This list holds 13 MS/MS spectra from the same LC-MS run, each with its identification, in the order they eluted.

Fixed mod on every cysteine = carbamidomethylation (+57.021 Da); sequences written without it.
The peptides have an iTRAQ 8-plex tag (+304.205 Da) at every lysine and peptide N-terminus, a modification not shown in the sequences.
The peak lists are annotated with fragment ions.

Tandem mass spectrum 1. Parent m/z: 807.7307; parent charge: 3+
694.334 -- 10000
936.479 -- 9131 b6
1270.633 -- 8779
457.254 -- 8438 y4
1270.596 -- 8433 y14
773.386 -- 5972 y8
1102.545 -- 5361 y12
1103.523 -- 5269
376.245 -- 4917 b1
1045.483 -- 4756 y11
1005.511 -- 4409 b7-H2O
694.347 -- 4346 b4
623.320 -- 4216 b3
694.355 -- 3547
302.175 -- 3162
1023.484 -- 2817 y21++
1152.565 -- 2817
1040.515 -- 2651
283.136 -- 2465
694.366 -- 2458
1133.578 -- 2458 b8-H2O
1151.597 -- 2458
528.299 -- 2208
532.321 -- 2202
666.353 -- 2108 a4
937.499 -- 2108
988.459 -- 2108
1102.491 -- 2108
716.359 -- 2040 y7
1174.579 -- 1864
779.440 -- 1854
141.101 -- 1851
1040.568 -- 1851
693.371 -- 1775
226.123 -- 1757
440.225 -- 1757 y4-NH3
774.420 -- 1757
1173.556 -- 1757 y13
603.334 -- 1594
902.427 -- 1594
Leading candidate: ASCALESQPAGGSQGSTAPQGR
Reliability: very high, 99%
Matched intensity: 51%
From protein: A-kinase anchor protein 2 C-terminal domain-containing protein (PALM2AKAP2, A0ABI7WIE6)

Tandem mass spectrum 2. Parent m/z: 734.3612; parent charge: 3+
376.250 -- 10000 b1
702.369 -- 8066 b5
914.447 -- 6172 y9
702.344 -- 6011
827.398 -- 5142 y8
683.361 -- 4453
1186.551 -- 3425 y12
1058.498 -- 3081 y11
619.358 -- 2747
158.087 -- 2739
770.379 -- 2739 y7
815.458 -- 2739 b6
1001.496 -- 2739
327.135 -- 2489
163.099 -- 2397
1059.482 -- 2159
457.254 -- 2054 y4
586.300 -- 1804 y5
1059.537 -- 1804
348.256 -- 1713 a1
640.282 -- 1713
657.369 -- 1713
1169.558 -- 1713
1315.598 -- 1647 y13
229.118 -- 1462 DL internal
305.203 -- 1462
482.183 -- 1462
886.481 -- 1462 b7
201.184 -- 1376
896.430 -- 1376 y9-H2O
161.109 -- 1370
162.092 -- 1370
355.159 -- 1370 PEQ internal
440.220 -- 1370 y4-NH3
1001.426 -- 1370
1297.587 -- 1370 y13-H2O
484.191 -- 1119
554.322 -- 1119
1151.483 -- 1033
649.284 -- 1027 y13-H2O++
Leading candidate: APGGDLAEQGSSGSPEQGPR
Reliability: very high, 99%
Matched intensity: 57%
From protein: Proline and serine rich 2 (A0ABI7Y1U3)

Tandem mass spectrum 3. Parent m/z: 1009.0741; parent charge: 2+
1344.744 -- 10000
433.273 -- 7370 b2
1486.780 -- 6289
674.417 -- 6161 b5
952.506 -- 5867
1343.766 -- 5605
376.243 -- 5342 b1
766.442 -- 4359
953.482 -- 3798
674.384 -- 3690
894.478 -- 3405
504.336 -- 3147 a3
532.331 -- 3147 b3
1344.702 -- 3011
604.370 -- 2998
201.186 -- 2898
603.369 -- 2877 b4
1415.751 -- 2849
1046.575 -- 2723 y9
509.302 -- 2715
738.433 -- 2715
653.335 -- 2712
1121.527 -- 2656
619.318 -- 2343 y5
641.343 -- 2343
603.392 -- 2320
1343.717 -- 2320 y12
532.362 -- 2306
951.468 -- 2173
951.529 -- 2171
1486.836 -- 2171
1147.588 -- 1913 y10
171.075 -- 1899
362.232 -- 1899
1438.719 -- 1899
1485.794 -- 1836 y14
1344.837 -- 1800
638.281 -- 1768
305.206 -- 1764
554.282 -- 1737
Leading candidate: AGVAAPVTQVTVQSTQR
Reliability: very high, 99%
Matched intensity: 30%
From protein: Plectin (PYGM, A0ABI7VTX6)

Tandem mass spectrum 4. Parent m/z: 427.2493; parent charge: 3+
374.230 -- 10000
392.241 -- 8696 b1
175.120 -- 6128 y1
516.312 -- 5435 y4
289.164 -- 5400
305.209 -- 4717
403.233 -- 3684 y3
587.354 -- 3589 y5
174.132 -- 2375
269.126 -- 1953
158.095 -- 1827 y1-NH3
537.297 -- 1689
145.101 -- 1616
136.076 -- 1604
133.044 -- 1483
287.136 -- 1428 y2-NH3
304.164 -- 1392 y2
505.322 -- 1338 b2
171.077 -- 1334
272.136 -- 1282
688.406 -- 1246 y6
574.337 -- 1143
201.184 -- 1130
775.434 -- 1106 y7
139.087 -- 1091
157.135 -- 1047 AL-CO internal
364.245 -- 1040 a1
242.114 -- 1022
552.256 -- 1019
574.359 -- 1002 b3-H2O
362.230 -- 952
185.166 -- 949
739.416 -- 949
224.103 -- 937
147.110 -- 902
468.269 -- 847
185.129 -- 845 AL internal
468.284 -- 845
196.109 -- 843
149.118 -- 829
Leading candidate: SISTALVER
Reliability: very high, 99%
Matched intensity: 46%
From protein: Very long-chain specific acyl-CoA dehydrogenase, mitochondrial (ACADVL, A0ABI7XNW4)

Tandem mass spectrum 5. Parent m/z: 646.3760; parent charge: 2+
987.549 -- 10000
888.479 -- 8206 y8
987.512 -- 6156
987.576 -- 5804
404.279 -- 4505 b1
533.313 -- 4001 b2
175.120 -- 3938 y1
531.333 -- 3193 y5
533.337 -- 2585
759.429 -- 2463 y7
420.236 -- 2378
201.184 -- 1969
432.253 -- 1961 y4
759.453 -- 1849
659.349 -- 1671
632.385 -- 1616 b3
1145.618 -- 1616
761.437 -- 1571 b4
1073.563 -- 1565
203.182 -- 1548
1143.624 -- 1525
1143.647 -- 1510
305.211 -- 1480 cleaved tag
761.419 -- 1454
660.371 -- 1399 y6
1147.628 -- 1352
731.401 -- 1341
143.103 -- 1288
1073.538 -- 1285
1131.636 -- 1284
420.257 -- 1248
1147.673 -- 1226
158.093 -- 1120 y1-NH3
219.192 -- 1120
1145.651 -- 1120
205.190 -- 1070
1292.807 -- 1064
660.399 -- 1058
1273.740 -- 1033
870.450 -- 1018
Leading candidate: VEVEVGSLR
Reliability: very high, 99%
Matched intensity: 38%
From protein: Nicotinate-nucleotide pyrophosphorylase [carboxylating] (QPRT, A0ABI8AAB2)

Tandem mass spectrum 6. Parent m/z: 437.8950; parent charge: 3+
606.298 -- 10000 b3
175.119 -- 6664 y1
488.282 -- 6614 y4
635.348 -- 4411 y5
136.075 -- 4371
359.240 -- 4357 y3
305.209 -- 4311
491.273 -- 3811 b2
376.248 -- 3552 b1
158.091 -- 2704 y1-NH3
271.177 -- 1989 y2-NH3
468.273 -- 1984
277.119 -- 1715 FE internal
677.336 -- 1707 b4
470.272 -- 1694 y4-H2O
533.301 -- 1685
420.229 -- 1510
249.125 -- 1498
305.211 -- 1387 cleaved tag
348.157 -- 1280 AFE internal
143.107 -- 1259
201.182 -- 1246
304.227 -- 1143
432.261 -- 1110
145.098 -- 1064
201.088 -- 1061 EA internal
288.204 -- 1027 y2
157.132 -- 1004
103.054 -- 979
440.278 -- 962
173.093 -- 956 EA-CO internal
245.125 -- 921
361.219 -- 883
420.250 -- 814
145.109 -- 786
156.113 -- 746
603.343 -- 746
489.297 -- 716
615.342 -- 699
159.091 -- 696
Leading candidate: ADDAFEALR
Reliability: very high, 99%
Matched intensity: 64%
From protein: Elongin B (ELOB, A0ABI7WK18)

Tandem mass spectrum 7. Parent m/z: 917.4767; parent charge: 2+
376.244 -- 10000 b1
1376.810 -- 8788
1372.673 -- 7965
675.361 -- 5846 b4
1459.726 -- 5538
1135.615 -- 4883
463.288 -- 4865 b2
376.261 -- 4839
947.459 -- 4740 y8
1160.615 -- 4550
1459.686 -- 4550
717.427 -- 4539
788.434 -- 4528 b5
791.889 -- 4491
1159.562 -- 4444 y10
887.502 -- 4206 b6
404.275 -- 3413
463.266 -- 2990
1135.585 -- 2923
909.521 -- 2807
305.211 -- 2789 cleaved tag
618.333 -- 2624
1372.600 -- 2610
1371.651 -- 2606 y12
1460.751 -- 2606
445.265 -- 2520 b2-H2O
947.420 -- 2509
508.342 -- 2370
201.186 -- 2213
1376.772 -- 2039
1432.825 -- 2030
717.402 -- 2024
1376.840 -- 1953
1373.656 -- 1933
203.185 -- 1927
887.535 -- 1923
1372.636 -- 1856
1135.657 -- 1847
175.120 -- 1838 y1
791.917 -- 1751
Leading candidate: ASPDLVPMGEWTAR
Reliability: high, 90%
Matched intensity: 33%
From protein: AP-2 complex subunit alpha (AP2A1, A0ABI7ZEH1)

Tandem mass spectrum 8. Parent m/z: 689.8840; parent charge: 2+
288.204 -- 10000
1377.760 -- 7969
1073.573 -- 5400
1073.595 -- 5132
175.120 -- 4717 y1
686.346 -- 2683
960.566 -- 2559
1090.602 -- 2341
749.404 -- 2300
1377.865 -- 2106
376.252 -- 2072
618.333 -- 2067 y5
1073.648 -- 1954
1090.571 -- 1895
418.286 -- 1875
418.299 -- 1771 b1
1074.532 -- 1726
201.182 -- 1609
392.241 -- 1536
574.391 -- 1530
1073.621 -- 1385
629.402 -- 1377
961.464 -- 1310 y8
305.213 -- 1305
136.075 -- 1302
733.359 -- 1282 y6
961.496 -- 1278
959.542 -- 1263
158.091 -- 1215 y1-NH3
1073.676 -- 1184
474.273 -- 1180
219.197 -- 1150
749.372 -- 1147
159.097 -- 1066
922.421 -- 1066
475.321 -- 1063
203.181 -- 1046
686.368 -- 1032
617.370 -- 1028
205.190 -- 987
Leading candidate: ILDDICVAR
Reliability: high, 90%
Matched intensity: 14%
From protein: Lysine--tRNA ligase (KARS1, A0ABI7W7T6)

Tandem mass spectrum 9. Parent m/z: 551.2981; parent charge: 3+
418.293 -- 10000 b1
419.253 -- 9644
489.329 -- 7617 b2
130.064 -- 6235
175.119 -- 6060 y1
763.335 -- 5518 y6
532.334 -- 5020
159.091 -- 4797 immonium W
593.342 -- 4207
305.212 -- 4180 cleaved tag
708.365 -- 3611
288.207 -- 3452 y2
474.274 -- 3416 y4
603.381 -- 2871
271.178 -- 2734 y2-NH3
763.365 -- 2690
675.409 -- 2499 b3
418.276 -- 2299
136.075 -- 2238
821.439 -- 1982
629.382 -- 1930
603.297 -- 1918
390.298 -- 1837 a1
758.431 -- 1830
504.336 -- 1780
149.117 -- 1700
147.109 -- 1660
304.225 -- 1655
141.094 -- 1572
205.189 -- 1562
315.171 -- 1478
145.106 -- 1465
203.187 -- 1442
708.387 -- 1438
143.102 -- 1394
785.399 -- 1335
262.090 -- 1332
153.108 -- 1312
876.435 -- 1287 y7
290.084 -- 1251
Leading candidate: LAWTICEGELR
Reliability: very high, 99%
Matched intensity: 44%
From protein: Titin (TTN, A0ABI8A553)

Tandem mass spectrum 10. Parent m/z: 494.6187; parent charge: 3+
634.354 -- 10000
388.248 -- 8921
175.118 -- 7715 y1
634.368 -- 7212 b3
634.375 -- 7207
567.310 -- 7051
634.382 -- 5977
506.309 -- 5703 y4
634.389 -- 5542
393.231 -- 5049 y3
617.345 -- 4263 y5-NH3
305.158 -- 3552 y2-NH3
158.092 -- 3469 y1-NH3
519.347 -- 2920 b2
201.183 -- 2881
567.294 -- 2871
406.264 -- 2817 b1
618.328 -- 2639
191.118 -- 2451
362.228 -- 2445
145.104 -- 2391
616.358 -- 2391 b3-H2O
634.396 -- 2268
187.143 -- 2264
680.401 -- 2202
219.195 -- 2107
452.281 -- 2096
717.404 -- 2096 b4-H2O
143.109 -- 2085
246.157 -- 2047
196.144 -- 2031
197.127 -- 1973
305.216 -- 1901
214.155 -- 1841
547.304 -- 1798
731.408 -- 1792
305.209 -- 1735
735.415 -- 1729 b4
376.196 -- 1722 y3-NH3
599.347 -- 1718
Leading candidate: TLDTIQLAFR
Reliability: high, 90%
Lower-ranked matches: FDLALAATEAR, very low, 5%
Matched intensity: 36%

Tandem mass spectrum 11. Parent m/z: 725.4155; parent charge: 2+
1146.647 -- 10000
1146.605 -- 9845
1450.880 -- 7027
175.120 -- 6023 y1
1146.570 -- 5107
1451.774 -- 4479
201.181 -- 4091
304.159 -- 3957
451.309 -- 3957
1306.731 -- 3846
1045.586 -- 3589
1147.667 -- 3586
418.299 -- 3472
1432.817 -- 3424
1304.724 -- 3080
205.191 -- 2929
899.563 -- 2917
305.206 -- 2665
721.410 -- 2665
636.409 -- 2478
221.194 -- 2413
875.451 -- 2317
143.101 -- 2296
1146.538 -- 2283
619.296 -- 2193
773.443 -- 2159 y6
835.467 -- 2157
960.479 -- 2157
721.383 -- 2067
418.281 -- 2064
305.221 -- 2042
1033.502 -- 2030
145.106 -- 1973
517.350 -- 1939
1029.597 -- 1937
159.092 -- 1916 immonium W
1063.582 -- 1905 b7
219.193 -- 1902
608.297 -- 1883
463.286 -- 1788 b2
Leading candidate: TGITWAEVLR
Reliability: high, 90%
Matched intensity: 11%
From protein: Tubulin-specific chaperone E (TBCE, A0ABI7Z2Y4)

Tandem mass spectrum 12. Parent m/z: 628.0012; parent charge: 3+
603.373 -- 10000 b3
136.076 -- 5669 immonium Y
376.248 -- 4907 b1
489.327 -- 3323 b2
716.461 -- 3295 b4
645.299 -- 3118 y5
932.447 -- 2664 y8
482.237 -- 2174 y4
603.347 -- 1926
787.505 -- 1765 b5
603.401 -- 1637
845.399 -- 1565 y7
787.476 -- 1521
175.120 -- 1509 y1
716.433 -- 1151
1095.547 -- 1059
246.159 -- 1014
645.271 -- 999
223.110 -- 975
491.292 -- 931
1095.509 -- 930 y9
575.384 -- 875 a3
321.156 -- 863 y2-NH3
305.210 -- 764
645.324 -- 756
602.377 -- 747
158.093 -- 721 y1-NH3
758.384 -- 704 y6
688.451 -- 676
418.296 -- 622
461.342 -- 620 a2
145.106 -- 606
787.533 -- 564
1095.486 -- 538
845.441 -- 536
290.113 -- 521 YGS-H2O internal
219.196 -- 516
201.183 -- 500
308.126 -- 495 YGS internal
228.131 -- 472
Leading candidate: ALNLAYSSIYGSYR
Reliability: very high, 99%
Matched intensity: 71%
From protein: Cytoplasmic FMR1-interacting protein (CYFIP1, M3WIC1)

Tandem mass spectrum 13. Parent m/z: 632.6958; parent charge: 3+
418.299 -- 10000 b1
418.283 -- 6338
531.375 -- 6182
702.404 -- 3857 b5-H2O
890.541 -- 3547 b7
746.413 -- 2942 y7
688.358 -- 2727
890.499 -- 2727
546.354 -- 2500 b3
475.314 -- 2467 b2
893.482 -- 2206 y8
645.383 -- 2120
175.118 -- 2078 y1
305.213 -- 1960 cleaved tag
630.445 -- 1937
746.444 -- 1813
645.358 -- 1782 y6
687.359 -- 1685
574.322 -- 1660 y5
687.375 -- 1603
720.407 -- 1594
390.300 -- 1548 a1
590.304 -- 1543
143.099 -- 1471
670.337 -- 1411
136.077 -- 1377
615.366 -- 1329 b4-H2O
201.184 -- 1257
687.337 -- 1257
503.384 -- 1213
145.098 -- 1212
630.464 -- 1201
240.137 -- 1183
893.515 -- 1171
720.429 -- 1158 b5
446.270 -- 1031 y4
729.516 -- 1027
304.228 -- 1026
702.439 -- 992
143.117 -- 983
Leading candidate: LGASSLGLFTAQALSR
Reliability: very high, 99%
Matched intensity: 46%
From protein: Ring finger protein 213 (RNF213, A0ABI7Z923)

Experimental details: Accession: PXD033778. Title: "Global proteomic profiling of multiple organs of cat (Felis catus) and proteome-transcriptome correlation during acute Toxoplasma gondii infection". The sample analysed here came from Felis catus. Sample details: time: 7 days post-infection. The proteins underwent trypsin digestion. MS/MS acquired on TripleTOF 5600.